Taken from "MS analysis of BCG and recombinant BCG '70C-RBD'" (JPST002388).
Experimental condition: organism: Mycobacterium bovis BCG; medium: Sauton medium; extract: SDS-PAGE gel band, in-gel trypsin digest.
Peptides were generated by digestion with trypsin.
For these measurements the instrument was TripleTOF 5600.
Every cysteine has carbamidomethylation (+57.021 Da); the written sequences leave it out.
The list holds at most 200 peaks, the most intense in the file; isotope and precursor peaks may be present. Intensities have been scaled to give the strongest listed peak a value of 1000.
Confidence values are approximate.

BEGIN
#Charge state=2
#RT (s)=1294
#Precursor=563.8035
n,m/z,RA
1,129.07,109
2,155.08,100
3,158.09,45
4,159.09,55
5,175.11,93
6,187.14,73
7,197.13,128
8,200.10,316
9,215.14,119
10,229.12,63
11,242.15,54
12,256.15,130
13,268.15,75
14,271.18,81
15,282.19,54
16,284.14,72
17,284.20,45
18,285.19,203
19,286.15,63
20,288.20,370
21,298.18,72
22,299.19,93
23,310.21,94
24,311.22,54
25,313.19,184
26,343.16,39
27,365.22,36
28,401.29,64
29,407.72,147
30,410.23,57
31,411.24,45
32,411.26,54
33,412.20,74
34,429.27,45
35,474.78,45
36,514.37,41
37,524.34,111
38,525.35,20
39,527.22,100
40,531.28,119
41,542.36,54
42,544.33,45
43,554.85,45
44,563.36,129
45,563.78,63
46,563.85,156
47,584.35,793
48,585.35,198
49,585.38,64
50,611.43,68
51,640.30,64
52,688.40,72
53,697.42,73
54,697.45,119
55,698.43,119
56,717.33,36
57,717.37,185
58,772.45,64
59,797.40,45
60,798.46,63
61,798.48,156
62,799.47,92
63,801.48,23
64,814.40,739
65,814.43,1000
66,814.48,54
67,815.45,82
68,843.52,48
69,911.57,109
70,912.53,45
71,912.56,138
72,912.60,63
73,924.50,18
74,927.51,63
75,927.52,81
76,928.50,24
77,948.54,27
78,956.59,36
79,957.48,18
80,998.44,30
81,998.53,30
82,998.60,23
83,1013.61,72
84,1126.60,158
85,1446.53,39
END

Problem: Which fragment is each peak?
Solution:
175.11  y1
288.20  y2
531.28  y4
717.37  y5
814.43  y6
407.72  y6²⁺
927.51  y7
998.53  y8
129.07  b2
200.10  b3
313.19  b4
410.23  b5
158.09  y1-NH3
271.18  y2-NH3
797.40  y6-NH3
285.19  a4
1126.60  prec
412.20  int PWQ
527.22  int PWQD
159.09  imm(W)
815.45  y6 13C

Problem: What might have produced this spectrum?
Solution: GAALPWQDLR
How sure: 0.99
Likely also present: ITLTLPAIQR, 2+, precursor 563.35. Ions: b2 215.14, b4 429.27, b5 542.36, y5 584.35, y7 798.48, y8 911.57